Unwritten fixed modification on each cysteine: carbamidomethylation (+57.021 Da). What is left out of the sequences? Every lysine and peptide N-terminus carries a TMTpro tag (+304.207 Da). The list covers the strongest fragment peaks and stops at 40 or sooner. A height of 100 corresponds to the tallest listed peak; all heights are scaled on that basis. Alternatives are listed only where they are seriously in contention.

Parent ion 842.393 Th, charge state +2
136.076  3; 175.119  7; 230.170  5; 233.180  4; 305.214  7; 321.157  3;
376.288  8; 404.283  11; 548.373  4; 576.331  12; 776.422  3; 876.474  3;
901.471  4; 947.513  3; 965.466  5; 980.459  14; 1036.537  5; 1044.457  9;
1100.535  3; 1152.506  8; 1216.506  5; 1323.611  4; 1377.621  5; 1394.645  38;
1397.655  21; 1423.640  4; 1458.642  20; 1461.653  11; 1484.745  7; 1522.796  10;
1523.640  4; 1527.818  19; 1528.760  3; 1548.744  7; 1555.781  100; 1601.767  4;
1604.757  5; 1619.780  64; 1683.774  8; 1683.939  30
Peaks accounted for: {"175.12": "y1", "404.28": "b1", "576.33": "b3", "965.47": "b7", "321.16": "y2-NH3", "1044.46": "y9-CH4SO", "1216.51": "y11-CH4SO", "901.47": "b7-CH4SO", "376.29": "a1", "1683.77": "prec", "136.08": "Y immonium", "305.21": "cleaved tag"}
Call: VGDGM[+15.9949]NAYM[+15.9949]AYR (highly likely, 90%)
Modifications: oxidation on M5 and oxidation on M9; Calculated monoisotopic mass: 1682.7717 Da; Intensity explained: 17%; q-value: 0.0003; Protein's organism: Python bivittatus; Precursor neutral mass: 1682.771 Da

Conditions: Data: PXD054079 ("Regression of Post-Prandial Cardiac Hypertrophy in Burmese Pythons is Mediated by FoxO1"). The sample was obtained from Python bivittatus. The protease used was trypsin. Acquired on Q Exactive HF-X. Multiply charged fragments may be listed at their singly charged m/z, since the data were charge-deconvoluted.